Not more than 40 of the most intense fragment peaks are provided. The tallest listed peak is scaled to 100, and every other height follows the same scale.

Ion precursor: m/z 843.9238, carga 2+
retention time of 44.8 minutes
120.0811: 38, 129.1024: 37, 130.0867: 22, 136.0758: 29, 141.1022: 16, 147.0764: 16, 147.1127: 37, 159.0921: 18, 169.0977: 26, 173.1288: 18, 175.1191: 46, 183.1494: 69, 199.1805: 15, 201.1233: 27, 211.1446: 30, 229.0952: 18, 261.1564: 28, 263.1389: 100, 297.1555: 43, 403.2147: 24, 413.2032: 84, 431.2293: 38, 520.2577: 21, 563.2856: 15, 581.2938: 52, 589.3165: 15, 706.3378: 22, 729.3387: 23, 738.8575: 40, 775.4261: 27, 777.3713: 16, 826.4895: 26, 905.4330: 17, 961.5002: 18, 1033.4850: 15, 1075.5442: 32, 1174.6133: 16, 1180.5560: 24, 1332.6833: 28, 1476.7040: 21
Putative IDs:
1. PIPAQFQQAWMQNK | 99%
Modifications: none; Elemental formula: C77H115N21O20S; Precursor error: -1.0 ppm; Intensity explained: 41%; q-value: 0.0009; Source protein: pre-mRNA 3' end processing protein WDR33 (WDR33, Q9C0J8); Observed mass: 1685.833 Da; Stretches of unproven order: P1-I2, P3-Q5, M11-Q12
Labelled peaks: Imm-F at 120.0811; y1-18 at 129.1024; y1-17 at 130.0867; y1 at 147.1127; Imm-W at 159.0921; a2 at 183.1494; b2 at 211.1446; y2 at 261.1564; internal-PAQ at 297.1555; y4 at 520.2577; y5 at 706.3378; y12(2+) at 738.8575; y6 at 777.3713; y7 at 905.4330; y8 at 1033.4850; y9 at 1180.5560; y12 at 1476.7040

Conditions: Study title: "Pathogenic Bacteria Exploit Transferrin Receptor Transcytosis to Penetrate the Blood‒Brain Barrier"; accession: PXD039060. Organism of origin: Homo sapiens. Bacteria cross-linked to magnetic beads infected HBMECs (4 h); cells lysed by needle, bacteria-containing vesicles isolated magnetically, boiled in SDS buffer, SDS-PAGE; LC-MS/MS on Q Exactive HF, Proteome Discoverer. Sample details: strain: HBMEC (human brain microvascular endothelial cells). The peptides result from digestion with trypsin. The instrument was Q Exactive HF, and the fragmentation method was HCD.